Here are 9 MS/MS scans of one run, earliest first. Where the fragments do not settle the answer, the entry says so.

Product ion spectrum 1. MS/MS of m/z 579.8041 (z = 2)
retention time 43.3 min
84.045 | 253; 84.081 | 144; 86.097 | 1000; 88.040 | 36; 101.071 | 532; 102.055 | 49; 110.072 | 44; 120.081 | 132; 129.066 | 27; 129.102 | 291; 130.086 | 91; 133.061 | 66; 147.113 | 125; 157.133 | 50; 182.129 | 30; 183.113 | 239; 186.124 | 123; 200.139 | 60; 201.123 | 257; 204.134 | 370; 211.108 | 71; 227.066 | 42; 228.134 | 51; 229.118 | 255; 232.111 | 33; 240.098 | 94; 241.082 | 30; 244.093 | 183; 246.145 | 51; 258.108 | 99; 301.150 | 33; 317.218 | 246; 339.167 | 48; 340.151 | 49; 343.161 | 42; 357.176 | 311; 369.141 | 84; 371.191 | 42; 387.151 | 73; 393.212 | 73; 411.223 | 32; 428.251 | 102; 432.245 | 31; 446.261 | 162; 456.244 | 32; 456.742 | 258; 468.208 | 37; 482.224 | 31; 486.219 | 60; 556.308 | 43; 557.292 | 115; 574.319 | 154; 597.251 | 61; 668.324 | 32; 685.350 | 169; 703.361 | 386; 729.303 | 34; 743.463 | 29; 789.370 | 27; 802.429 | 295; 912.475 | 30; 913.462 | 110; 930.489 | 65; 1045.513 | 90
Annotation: none
Peptide: unknown

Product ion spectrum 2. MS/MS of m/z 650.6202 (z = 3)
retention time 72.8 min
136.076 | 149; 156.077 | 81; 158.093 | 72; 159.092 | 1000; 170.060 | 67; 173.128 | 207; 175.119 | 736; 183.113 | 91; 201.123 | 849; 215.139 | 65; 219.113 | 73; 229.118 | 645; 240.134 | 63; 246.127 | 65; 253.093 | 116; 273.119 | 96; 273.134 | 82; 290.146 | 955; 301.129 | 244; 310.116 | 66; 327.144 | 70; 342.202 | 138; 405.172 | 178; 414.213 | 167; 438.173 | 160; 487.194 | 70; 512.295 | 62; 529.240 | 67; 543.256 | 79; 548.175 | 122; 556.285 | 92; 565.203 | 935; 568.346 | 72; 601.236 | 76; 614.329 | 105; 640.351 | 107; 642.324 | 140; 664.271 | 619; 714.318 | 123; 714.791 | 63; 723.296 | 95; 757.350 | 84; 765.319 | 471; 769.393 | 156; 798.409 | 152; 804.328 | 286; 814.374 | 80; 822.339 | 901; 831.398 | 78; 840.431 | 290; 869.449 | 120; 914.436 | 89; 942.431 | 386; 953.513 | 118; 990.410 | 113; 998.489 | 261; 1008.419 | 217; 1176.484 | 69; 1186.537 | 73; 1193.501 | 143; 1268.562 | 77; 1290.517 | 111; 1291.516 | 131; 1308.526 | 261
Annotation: none
Peptide: no reliable match

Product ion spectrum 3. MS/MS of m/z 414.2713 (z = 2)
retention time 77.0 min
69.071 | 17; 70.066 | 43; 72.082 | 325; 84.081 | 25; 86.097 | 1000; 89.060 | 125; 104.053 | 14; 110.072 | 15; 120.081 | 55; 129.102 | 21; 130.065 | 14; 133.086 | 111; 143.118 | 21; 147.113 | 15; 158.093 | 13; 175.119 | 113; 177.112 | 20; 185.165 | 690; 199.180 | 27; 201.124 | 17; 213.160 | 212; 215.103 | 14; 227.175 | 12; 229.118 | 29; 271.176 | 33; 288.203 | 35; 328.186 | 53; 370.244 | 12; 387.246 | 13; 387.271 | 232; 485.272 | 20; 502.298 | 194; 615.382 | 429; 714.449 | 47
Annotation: 175.119 [y_1 +R], 288.203 [y_2 +I], 387.271 [y_3 +V], 502.298 [y_4 +D], 615.382 [y_5 +I], 714.449 [y_6 +V], 213.160 [b_2 +LV], 158.093 [y_1-NH3], 271.176 [y_2-NH3], 370.244 [y_3-NH3], 485.272 [y_4-NH3], 185.165 [a_2], 201.124 [int(ID-CO)], 215.103 [int(DV)], 229.118 [int(ID)], 328.186 [int(VID)], 72.082 [imm. V], 86.097 [imm. L/I]
Peptide: LVIDVIR
Posterior probability: 95%
Precursor error: +0.5 ppm

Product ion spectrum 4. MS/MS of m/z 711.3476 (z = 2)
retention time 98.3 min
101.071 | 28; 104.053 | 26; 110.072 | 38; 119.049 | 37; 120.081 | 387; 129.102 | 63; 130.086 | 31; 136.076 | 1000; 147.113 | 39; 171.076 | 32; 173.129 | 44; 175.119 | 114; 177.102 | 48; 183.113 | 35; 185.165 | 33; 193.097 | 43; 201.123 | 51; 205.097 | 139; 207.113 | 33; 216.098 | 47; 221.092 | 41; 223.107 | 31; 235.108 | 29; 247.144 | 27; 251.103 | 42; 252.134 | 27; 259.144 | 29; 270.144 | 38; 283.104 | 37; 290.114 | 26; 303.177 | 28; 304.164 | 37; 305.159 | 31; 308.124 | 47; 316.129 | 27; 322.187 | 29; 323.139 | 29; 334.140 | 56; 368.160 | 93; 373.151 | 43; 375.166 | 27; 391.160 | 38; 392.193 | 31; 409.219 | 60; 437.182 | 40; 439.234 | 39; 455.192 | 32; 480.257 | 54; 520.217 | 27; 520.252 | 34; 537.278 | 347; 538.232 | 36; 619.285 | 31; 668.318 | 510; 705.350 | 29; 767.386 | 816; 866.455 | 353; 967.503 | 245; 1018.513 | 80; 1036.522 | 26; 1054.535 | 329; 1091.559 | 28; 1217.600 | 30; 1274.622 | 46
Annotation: none
Peptide: unassigned

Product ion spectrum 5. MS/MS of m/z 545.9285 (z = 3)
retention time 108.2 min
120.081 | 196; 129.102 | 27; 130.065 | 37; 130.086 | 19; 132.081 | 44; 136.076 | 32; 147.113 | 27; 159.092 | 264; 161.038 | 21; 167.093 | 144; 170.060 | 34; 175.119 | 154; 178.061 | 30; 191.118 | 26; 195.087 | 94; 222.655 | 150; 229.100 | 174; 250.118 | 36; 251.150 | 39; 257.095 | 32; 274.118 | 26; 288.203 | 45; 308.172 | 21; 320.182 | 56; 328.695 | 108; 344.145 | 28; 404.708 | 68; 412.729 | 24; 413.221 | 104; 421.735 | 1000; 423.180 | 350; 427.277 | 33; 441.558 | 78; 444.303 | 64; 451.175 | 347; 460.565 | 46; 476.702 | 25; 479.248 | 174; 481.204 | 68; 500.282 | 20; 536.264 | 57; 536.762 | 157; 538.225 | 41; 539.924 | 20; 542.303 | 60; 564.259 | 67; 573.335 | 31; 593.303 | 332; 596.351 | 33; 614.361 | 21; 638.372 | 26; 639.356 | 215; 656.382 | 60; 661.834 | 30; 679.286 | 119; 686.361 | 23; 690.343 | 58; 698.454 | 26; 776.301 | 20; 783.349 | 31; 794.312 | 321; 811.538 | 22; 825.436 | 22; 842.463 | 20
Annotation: none
Peptide: unknown

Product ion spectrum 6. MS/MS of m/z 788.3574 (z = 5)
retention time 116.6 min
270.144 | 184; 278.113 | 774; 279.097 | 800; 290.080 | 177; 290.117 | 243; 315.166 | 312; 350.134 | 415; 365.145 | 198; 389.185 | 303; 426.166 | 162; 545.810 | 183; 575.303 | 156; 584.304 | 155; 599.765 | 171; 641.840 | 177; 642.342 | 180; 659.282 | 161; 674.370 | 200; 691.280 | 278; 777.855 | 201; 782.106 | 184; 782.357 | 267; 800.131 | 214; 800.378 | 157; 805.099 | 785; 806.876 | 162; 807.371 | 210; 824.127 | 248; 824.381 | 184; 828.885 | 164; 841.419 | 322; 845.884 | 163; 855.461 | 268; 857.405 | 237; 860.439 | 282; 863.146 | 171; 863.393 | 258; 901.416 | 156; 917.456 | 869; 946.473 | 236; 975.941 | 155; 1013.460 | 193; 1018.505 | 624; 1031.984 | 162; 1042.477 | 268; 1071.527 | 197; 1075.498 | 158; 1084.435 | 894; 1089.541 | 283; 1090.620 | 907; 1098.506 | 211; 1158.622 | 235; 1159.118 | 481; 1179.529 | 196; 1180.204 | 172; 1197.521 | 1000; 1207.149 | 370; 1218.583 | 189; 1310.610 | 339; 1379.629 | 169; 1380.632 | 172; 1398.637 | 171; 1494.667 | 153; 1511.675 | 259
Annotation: none
Peptide: unidentified

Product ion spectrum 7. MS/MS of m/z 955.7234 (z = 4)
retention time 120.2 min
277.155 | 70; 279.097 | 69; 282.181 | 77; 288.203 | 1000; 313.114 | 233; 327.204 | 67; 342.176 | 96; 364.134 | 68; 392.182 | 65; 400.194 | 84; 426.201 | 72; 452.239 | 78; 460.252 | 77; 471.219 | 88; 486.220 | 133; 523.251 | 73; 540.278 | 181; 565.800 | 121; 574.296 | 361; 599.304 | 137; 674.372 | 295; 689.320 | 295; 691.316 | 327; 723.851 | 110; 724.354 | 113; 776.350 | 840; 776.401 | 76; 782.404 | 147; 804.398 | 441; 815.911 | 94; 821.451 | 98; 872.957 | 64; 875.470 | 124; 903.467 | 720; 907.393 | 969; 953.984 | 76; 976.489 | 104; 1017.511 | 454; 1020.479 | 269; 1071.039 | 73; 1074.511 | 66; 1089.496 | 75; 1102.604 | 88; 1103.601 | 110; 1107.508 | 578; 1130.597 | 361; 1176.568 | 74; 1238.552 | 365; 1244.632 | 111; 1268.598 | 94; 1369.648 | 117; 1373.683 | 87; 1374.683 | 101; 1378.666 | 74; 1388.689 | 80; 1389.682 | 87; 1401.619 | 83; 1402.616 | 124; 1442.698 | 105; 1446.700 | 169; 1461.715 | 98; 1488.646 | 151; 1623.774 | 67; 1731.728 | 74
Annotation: none
Peptide: no peptide assigned

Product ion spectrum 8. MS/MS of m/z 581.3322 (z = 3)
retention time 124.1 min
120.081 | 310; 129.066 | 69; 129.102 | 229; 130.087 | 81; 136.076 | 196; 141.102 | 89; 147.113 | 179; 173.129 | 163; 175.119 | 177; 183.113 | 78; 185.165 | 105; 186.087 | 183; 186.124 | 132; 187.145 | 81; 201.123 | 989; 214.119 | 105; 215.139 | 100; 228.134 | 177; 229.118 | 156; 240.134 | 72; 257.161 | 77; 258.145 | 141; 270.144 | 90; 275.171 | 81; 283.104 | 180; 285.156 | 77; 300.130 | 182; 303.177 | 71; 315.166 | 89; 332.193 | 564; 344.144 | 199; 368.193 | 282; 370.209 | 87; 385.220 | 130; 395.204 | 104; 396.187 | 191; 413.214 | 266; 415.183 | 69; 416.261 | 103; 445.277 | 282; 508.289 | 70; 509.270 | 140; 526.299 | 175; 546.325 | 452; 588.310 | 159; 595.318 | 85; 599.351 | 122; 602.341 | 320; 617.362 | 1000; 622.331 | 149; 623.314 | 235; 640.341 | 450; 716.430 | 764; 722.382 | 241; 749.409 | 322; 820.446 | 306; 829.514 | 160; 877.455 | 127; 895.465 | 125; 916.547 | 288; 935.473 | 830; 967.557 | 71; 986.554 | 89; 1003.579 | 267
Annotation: none
Peptide: unassigned

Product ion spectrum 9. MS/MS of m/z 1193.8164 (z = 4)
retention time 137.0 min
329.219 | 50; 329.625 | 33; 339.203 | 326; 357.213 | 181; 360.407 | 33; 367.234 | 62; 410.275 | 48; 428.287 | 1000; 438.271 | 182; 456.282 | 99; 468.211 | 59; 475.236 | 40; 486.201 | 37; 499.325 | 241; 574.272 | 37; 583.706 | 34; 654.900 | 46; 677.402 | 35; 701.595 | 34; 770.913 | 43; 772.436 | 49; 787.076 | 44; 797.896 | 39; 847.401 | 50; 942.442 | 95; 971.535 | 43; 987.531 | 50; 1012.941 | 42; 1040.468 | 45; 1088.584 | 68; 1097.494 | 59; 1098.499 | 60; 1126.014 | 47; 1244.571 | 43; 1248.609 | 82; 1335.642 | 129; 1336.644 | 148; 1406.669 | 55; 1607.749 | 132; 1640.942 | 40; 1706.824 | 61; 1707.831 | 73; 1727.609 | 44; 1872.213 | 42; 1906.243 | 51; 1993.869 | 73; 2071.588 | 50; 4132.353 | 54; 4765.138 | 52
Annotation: none
Peptide: unknown

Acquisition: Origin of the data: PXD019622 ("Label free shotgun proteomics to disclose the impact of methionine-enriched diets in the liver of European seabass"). The sample material stems from Dicentrarchus labrax. Experimental condition: material: liver; time: 85 days of feeding. Proteins were subjected to digestion with trypsin. Tandem mass spectra were obtained on Q Exactive.